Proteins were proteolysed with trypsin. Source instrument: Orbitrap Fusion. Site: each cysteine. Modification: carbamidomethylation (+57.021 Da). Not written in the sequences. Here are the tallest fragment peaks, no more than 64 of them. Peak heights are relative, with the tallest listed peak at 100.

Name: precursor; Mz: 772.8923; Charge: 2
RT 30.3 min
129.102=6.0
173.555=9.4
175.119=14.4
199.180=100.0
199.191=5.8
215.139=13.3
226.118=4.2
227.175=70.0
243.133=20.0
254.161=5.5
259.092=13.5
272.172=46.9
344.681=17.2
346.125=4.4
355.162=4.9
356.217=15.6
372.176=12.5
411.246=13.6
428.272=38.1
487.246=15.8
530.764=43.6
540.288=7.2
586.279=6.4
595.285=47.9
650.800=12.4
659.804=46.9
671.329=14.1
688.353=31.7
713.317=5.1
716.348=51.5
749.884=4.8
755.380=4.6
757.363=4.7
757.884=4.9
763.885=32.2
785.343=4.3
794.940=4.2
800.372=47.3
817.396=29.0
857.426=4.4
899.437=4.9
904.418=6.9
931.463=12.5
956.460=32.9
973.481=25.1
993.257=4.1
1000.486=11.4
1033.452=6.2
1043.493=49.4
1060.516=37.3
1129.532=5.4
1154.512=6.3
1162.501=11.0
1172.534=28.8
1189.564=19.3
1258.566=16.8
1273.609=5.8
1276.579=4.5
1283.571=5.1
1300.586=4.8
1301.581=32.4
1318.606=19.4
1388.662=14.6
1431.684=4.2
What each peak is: 175.119 -> y(1), 199.180 -> a(2), 215.139 -> internal LE-CO, 227.175 -> b(2), 243.133 -> internal LE, 254.161 -> y(2)-H2O, 259.092 -> internal EE, 272.172 -> y(2), 346.125 -> internal EES, 356.217 -> b(3), 372.176 -> internal LEE, 411.246 -> y(3)-NH3, 428.272 -> y(3), 487.246 -> y(8)++, 530.764 -> y(9)++, 540.288 -> y(4)-NH3, 586.279 -> y(10)-H2O++, 595.285 -> y(10)++, 650.800 -> y(11)-H2O++, 659.804 -> y(11)++, 671.329 -> y(5)-NH3, 688.353 -> y(5), 716.348 -> y(12)++, 763.885 -> prec-H2O++, 800.372 -> y(6)-NH3, 817.396 -> y(6), 857.426 -> b(8), 899.437 -> y(7)-NH3, 956.460 -> y(8)-NH3, 973.481 -> y(8), 1043.493 -> y(9)-NH3, 1060.516 -> y(9), 1172.534 -> y(10)-NH3, 1189.564 -> y(10), 1273.609 -> b(11), 1300.586 -> y(11)-H2O, 1301.581 -> y(11)-NH3, 1318.606 -> y(11), 1431.684 -> y(12)
Proposed peptide: LLEESGVEMERPR (confidence 0.99)
Modified residues: none
Molecular formula: C64H109N19O23S
Intensity explained: 85%
Backbone bonds with an ion: 10 of 12
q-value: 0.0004
Measured neutral mass: 1543.770 Da
Order not fixed by the main ion series: G6-V7, M9-E10